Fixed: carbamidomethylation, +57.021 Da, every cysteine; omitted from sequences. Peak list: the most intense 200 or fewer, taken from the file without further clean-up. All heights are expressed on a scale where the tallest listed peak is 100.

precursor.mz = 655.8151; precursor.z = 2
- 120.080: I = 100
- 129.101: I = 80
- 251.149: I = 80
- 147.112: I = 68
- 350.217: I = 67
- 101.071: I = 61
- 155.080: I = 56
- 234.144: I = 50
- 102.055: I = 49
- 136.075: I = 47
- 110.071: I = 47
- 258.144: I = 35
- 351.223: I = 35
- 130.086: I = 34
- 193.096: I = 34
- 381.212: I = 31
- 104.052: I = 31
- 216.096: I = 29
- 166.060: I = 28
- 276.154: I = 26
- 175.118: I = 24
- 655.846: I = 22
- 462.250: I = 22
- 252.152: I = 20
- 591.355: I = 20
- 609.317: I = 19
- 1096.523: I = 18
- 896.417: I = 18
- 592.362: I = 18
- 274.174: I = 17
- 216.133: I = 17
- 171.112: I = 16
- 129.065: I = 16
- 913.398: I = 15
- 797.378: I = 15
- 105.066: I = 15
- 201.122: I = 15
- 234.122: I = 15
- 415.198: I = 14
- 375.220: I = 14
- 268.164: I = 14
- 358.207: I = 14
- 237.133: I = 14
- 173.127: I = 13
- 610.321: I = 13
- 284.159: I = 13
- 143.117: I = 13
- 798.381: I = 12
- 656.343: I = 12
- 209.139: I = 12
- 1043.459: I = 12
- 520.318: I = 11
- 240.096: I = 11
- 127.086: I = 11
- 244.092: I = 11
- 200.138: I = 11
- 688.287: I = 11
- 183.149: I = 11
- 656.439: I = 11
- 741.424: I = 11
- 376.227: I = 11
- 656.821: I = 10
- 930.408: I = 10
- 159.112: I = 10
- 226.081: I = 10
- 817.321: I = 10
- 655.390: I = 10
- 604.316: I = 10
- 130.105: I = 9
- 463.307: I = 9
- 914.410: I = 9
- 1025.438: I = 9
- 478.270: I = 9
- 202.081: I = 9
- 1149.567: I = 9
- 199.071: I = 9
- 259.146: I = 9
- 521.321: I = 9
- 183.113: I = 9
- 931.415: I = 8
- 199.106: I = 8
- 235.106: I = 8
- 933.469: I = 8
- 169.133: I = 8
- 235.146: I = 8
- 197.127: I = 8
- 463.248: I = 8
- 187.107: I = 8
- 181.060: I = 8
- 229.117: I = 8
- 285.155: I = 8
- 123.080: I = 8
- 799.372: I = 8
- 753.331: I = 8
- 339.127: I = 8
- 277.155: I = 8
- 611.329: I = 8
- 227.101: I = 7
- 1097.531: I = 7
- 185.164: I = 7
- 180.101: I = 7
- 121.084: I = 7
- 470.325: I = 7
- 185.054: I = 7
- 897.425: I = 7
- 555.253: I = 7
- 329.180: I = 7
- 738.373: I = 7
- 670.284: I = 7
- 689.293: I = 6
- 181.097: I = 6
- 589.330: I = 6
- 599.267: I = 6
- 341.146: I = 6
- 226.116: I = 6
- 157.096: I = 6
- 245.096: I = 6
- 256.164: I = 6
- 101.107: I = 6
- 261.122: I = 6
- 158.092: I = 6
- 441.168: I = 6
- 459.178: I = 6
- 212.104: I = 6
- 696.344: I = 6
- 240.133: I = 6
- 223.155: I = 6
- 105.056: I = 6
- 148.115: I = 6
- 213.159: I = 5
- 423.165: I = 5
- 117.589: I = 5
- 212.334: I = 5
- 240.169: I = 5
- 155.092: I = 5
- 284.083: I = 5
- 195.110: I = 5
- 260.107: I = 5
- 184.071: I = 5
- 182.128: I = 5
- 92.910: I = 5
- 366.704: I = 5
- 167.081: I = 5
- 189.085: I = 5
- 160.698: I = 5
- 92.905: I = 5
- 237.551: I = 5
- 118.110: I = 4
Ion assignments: imm K 101.107; imm E 102.055; imm M 104.052; imm M M+1 105.056; imm F 120.080; imm F M+1 121.084; a2 127.086; y1-H2O 129.101; y1-NH3 130.086; y1-H2O M+1 130.105; y1 147.112; y1 M+1 148.115; b2 155.080; y2-H2O 216.133; y2 234.144; y2 M+1 235.146; a3 240.169; b3 268.164; y3 381.212; b4 415.198; b6-H2O 555.253; b7-H2O 670.284; b7 688.287; b7 M+1 689.293; y6 738.373; b8 817.321; y8 896.417; y8 M+1 897.425; b9 930.408; b9 M+1 931.415; y9-H2O 1025.438; y9 1043.459; y11-CH4SO 1149.567
Best candidate: PGLM(+15.99)SADEIFSK 99%
Modifications: oxidation on M4
Precursor error: -5.2 ppm
Share of listed intensity explained: 33%
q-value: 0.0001
Protein match: YokE-like PH domain-containing protein (NITMOv2_0928, A0A0K2G9U2)
Protein positions: 2-13
Protein's organism: Nitrospira moscoviensis
Residues the ladder does not order: P1-G2, S5-A6

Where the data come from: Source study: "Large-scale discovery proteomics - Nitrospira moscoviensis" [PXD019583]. This one is from Nitrospira moscoviensis. Sample conditions: run type: fraction series; strain: M-1; genome: NZ_CP011801.1; material: cells; medium: NOB mineral salts medium with nitrite; setting: membrane bioreactor, steady state; extract: soluble protein fraction, high pH reversed-phase fractionated; fraction: high pH fraction 4. Peptides were generated by digestion with trypsin. Instrument used: Q Exactive.